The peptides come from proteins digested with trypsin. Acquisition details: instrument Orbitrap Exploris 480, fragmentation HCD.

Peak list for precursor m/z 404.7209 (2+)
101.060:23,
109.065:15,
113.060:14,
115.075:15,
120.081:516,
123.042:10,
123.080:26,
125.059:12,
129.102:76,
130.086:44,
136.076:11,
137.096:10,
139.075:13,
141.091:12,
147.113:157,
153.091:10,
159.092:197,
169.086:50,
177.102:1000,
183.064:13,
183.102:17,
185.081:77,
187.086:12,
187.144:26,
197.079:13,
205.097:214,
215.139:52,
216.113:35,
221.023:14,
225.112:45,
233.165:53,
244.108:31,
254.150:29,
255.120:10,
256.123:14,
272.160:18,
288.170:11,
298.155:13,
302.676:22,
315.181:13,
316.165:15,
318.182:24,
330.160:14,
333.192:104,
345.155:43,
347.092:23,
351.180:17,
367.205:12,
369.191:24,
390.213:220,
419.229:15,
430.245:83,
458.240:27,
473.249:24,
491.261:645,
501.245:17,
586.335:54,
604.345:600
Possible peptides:
1) GFITGWK (prob. 98%)
Mods: none; Share of listed intensity explained: 86%; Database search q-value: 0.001; From protein: Small ribosomal subunit protein uS8 (rpsH, A0A2A2UIA6); Position in protein: 44-50; Protein's organism: Streptomyces albidoflavus; Order taken from the database: G1-F2
Fragment ions: imm F = 120.081 | y1-H2O = 129.102 | y1-NH3 = 130.086 | y1 = 147.113 | imm W = 159.092 | a2 = 177.102 | b2-H2O = 187.086 | internal-IT-CO = 187.144 | b2 = 205.097 | internal-IT = 215.139 | internal-GW-CO = 216.113 | internal-GW = 244.108 | internal-ITG-H2O = 254.150 | internal-ITG = 272.160 | y5²⁺ = 302.676 | y2-H2O = 315.181 | y2-NH3 = 316.165 | b3 = 318.182 | y2 = 333.192 | internal-TGW = 345.155 | y6-H2O²⁺ = 367.205 | y3 = 390.213 | b4 = 419.229 | b5-H2O = 458.240 | y4-H2O = 473.249 | y4 = 491.261 | y5-H2O = 586.335 | y5 = 604.345